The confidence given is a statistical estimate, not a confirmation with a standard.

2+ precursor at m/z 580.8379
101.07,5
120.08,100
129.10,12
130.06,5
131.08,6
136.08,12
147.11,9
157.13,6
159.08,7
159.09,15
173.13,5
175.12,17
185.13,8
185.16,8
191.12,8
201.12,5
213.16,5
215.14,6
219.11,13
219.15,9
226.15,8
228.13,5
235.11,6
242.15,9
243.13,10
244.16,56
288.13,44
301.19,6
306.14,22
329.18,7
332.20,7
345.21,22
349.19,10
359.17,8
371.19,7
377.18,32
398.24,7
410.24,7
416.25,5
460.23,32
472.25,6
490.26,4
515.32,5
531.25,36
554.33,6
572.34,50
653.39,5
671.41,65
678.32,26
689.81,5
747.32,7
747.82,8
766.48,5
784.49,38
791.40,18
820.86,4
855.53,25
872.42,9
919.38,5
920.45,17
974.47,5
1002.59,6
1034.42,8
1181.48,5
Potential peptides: {"GTFAIVGVATPK": 0.99}
Elemental formula: C54H89N13O15
Monoisotopic mass: 1159.6601 Da
Precursor mass error: +1.0 ppm
Share of listed intensity explained: 67%
Bonds covered: 10 of 11
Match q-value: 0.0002
Residues the ladder does not order: G1-T2
Peaks accounted for:
| m/z | ion |
|---|---|
| 120.08 | Imm-F |
| 671.41 | y7 |
| 244.16 | y2 |
| 572.34 | y6 |
| 288.13 | b3-H2O |
| 784.49 | y8 |
| 377.18 | b4 |
| 855.53 | y9 |
| 345.21 | y3 |
| 306.14 | b3 |
| 219.11 | int(FA) |
| 129.10 | y1-H2O |
| 349.19 | a4 |
| 147.11 | y1 |
| 359.17 | b4-H2O |
| 185.16 | int(IV-CO) |
| 191.12 | int(FA-CO) |
| 226.15 | y2-H2O |
| 185.13 | int(AI) |
| 332.20 | int(FAI) |
| 159.08 | b2 |
| 329.18 | int(GVAT) |
| 398.24 | y4-H2O |
| 131.08 | a2 |
| 1002.59 | y10 |
| 157.13 | int(AI-CO) |
| 472.25 | b5-H2O |
| 554.33 | y6-H2O |
| 766.48 | y8-H2O |
| 653.39 | y7-H2O |
| 515.32 | y5 |
| 213.16 | int(IV) |
| 416.25 | y4 |
| 228.13 | int(GVA) |
| 490.26 | b5 |

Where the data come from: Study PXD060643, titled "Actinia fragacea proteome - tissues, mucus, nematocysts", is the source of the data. Source species: Actinia fragacea. Recorded for this sample: material: nematocysts; extract: SDT buffer protein extract, trypsin digest. The digesting enzyme was trypsin. Measured on Q Exactive HF.